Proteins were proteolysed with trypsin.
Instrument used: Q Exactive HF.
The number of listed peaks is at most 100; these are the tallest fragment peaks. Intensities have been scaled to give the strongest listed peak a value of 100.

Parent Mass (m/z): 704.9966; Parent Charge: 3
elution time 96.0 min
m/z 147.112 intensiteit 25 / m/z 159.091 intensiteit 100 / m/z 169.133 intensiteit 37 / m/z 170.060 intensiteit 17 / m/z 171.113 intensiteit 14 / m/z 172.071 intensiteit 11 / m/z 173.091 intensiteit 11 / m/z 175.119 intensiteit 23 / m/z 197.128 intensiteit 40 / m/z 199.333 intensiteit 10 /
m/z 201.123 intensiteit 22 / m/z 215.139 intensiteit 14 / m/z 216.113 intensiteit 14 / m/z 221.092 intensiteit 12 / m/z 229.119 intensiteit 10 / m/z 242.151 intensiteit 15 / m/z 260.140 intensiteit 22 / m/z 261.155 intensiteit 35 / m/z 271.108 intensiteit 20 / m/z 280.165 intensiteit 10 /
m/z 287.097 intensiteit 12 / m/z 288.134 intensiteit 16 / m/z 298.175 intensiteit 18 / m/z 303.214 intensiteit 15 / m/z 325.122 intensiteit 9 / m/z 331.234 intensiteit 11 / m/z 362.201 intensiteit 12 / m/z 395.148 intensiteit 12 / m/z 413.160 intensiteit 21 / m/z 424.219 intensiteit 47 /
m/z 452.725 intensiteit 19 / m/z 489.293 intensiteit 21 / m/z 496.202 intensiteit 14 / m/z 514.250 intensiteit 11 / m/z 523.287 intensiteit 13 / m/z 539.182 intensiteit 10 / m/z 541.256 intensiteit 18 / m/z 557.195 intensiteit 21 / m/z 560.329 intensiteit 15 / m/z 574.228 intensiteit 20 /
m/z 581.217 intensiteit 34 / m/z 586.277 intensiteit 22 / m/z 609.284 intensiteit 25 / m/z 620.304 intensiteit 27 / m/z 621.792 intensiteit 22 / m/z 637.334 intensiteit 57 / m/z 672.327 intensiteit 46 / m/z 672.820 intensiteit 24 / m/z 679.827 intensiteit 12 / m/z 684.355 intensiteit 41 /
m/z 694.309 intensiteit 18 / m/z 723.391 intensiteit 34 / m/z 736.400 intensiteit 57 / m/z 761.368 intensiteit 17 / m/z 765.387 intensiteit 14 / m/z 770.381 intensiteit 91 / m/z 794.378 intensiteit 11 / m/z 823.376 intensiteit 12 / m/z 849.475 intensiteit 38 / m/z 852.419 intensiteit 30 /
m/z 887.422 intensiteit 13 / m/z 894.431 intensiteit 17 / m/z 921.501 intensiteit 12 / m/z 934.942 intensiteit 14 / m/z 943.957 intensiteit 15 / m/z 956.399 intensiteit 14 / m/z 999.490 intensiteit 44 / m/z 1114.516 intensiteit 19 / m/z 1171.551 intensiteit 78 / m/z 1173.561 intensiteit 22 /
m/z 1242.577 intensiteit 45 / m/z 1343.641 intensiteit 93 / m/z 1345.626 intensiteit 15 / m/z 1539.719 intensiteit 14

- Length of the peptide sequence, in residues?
  Number of residues: 18.

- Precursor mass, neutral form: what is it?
  Result 2111.968 Da; calc: (m/z − 1.00728) × 3.

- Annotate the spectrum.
  imm W = 159.091; int PV-CO = 169.133; int NG = 172.071; int TA = 173.091; y_1 = 175.119; int PV = 197.128; int VT = 201.123; a_2 = 260.140; int PVT-H2O = 280.165; int NGD = 287.097; b_2 = 288.134; int PVT = 298.175; y_2 = 303.214; y_5²⁺ = 362.201; y_3 = 489.293; b_5-NH3 = 557.195; y_4 = 560.329; b_5 = 574.228; y_9²⁺ = 586.277; y_16³⁺ = 609.284; y_10²⁺ = 621.792; y_11²⁺ = 672.327; y_5 = 723.391; y_13-H2O²⁺ = 761.368; y_13²⁺ = 770.381; y_7 = 999.490; y_8 = 1114.516; y_9 = 1171.551; y_10 = 1242.577; y_11 = 1343.641

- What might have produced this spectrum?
  WTNGDPVTAGDFEYAWKR
How sure: very strong, 99%